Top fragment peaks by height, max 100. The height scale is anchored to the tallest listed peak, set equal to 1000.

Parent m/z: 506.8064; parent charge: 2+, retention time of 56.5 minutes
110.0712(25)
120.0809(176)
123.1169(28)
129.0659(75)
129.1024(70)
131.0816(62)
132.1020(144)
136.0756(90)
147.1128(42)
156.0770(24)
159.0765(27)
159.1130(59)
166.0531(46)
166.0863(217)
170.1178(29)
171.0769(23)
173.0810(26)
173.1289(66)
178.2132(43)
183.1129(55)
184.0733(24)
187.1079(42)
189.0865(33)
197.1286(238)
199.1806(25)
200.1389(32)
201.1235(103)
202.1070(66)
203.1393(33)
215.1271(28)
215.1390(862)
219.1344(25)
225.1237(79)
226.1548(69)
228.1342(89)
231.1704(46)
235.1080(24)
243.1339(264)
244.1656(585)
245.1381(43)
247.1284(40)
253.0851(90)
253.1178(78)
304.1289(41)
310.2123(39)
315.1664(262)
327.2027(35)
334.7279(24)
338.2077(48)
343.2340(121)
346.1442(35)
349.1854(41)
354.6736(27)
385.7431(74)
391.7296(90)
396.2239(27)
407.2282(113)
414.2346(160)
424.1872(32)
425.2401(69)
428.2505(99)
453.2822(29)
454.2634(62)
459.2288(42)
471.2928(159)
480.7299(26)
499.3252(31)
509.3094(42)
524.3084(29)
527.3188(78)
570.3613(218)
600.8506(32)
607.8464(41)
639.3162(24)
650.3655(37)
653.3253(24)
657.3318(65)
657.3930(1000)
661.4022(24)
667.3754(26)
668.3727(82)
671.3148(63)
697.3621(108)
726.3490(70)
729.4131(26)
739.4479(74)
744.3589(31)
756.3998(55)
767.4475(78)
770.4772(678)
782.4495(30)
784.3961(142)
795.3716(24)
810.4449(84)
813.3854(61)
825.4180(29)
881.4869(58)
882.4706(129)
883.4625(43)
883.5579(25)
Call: EIISVQVPK (high)
Monoisotopic mass: 1011.5964 Da
Precursor mass error: +1.8 ppm
Backbone bonds with an ion: 8 of 8
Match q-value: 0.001
Organism: Homo sapiens
Observed mass: 1011.598 Da
Ions assigned: 657.3930 is y6 | 215.1390 is a2 | 770.4772 is y7 | 244.1656 is y2 | 243.1339 is b2 | 315.1664 is internal SVQ | 197.1286 is internal VP | 570.3613 is y5 | 414.2346 is internal SVQV | 471.2928 is y4 | 343.2340 is y3 | 201.1235 is internal IS | 428.2505 is internal ISVQ | 228.1342 is internal VQ | 225.1237 is b2-H2O | 385.7431 is y7 2+ | 129.1024 is y1-H2O | 226.1548 is y2-H2O | 425.2401 is b4-H2O | 173.1289 is internal IS-CO | 454.2634 is y4-NH3 | 159.1130 is internal SV-CO | 183.1129 is internal IS-H2O | 338.2077 is b3-H2O | 187.1079 is internal SV | 147.1128 is y1 | 327.2027 is internal VQV | 200.1389 is internal VQ-CO | 453.2822 is y4-H2O | 524.3084 is b5-H2O | 883.5579 is y8

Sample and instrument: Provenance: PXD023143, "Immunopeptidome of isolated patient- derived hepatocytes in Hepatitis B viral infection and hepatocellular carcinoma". Species of origin: Homo sapiens. Sample details: extract: HLA-I bound peptides (immunoprecipitation). No protease step here; the peptides were measured undigested. Fragmentation was carried out by HCD, with Orbitrap Fusion Lumos as the instrument.